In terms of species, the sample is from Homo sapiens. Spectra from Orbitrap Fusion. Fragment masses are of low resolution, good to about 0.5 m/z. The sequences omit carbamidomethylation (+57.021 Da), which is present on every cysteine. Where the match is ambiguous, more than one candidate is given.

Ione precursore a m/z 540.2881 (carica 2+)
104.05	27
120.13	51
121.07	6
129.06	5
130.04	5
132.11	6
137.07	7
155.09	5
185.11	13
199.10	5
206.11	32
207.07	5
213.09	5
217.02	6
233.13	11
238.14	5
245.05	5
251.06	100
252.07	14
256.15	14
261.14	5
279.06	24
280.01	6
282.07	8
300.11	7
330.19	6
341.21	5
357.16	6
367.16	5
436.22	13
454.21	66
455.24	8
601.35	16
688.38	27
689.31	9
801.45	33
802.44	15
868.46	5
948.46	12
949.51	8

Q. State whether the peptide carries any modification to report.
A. Yes, report a heavy SILAC label on K9.

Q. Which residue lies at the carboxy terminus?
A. Lysine [K].

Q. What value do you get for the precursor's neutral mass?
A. 1078.562 Da, found by subtracting 1.00728 from the m/z and multiplying the difference by 2.

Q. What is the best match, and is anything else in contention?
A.
#1 MFLSFPTTK(+8.01) (almost certain, 99%)

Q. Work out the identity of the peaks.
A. 155.09 y1; 256.15 y2; 357.16 y3; 454.21 y4; 601.35 y5; 688.38 y6; 801.45 y7; 948.46 y8; 279.06 b2; 137.07 y1-H2O; 238.14 y2-H2O; 436.22 y4-H2O; 261.14 b2-H2O; 251.06 a2; 120.13 imm. F; 455.24 y4 iso1; 689.31 y6 iso1; 802.44 y7 iso1; 949.51 y8 iso1